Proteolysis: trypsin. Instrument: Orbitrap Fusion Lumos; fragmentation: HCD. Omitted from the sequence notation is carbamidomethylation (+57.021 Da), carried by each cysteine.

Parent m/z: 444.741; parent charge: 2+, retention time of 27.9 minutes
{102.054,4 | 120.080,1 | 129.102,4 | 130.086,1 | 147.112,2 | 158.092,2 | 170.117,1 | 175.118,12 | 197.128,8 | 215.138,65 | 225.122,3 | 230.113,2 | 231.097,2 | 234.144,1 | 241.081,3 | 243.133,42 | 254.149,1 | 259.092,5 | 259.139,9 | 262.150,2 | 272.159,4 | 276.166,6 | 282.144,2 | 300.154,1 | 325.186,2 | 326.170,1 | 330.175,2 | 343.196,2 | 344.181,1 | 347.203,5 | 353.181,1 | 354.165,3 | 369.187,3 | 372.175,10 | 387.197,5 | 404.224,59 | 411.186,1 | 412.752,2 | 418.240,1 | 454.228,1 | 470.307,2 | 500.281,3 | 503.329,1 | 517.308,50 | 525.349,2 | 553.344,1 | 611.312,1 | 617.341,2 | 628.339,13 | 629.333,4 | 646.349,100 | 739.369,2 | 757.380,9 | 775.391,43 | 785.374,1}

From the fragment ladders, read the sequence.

The neutral mass is 887.467 Da for the 2+ precursor at m/z 444.741.

From a start of water plus a proton (19.018), the y ions read from the C-terminal end:
y1 175.118: +156.100 = R
y2 276.166: +101.048 = T
y3 347.203: +71.037 = A
y4 404.224: +57.021 = G
y5 517.308: +113.084 = L/I
y6 646.349: +129.041 = E
y7 775.391: +129.042 = perhaps E
Delta (MH+ - last y): 113.08 = L/I

Series: b; read from: N-terminus; start: a proton (1.007):
b2 243.133: +242.126 = a gap consistent with E + L/I, or K + N
b3 372.175: +129.042 = E

Reading, N- to C-terminus: L[129.042]ELGATR (unresolved stretches are given as masses). Leu and Ile weigh the same, so both are written L.

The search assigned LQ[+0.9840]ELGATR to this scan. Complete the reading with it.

Gap 129.042 -> Q[+0.9840] (129.043)
The whole peptide comes to 887.471 Da, against 887.467 measured.

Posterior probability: 99%
Matched peaks: imm(E) = 102.054; y(1)-NH3 = 158.092; y(1) = 175.118; a(2) = 215.138; b(2)-H2O = 225.122; int. GAT = 230.113; int. Q[+0.9840]E-CO = 231.097; int. Q[+0.9840]E-H2O = 241.081; b(2) = 243.133; int. Q[+0.9840]E = 259.092; y(2)-NH3 = 259.139; y(2) = 276.166; int. ELG-H2O = 282.144; int. ELG = 300.154; y(3)-NH3 = 330.175; int. LGAT = 343.196; a(3) = 344.181; y(3) = 347.203; b(3)-H2O = 354.165; b(3) = 372.175; y(4)-NH3 = 387.197; y(4) = 404.224; y(5)-NH3 = 500.281; y(5) = 517.308; y(6)-H2O = 628.339; y(6) = 646.349; y(7)-H2O = 757.380; y(7) = 775.391